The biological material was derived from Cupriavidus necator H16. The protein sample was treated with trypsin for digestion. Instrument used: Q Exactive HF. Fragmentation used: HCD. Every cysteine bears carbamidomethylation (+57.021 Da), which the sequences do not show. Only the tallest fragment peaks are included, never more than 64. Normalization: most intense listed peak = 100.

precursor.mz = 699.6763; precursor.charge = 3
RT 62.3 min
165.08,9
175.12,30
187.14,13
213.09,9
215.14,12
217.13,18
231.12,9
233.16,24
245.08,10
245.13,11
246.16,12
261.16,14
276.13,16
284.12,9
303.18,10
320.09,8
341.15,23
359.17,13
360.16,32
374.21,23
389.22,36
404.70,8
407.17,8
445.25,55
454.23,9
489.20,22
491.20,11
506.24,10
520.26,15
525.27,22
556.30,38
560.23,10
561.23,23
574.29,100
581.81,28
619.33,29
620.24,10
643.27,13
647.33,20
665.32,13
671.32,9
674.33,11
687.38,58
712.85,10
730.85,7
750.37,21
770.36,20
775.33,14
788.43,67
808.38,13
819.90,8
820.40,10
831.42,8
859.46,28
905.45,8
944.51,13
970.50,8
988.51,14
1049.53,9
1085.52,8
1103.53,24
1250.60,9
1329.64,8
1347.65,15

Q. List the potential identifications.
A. IFQMVMPFDEATLEAAQR (0.99)

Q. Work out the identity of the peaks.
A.
- 175.12: y1
- 303.18: y2
- 374.21: y3
- 445.25: y4
- 574.29: y5
- 687.38: y6
- 788.43: y7
- 859.46: y8
- 988.51: y9
- 1103.53: y10
- 1250.60: y11
- 1347.65: y12
- 674.33: y12^2
- 261.16: b2
- 389.22: b3
- 520.26: b4
- 619.33: b5
- 750.37: b6
- 970.50: y9-H2O
- 1085.52: y10-H2O
- 1329.64: y12-H2O
- 665.32: y12-H2O^2
- 730.85: y13-H2O^2
- 233.16: a2
- 187.14: int(TL-CO)
- 215.14: int(TL)
- 217.13: int(PF-CO)
- 231.12: int(MV)
- 245.08: int(DE)
- 245.13: int(PF)
- 276.13: int(FQ)
- 359.17: int(QMV)
- 360.16: int(PFD)
- 407.17: int(FQM)
- 489.20: int(PFDE)
- 491.20: int(MPFD)
- 506.24: int(FQMV)
- 560.23: int(PFDEA)

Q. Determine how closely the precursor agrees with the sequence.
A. Error 0.0 ppm vs. calculated m/z 699.6763.